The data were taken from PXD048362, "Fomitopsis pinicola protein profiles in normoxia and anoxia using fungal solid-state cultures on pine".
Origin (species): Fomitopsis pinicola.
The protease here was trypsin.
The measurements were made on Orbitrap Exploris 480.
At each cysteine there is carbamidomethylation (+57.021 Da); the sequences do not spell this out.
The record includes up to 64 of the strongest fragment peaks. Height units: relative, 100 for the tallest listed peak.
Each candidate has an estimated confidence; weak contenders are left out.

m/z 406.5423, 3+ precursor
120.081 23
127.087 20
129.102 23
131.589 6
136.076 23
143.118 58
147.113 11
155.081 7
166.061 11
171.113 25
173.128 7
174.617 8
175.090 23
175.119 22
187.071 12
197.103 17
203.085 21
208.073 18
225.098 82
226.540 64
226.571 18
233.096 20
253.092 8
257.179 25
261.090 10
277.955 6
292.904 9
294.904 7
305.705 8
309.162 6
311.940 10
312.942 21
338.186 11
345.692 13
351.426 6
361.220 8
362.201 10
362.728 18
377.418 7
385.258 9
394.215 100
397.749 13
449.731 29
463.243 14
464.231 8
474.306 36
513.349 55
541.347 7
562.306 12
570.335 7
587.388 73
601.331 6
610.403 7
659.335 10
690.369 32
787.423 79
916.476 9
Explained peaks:
* 147.113 = y(1)
* 463.243 = y(3)
* 562.306 = y(4)
* 690.369 = y(6)
* 345.692 = y(6) 2+
* 787.423 = y(7)
* 394.215 = y(7) 2+
* 916.476 = y(8)
* 171.113 = b(2)
* 129.102 = y(1)-H2O
* 449.731 = y(8)-H2O 2+
* 143.118 = a(2)
Proposed sequence: VAMEPGAVCRK
Match probability: 99%
Modified residues: only the fixed ones
Elemental formula: C50H88N16O15S2
Precursor mass error: -0.5 ppm
Bond coverage: 7 of 10
Measured neutral mass: 1216.605 Da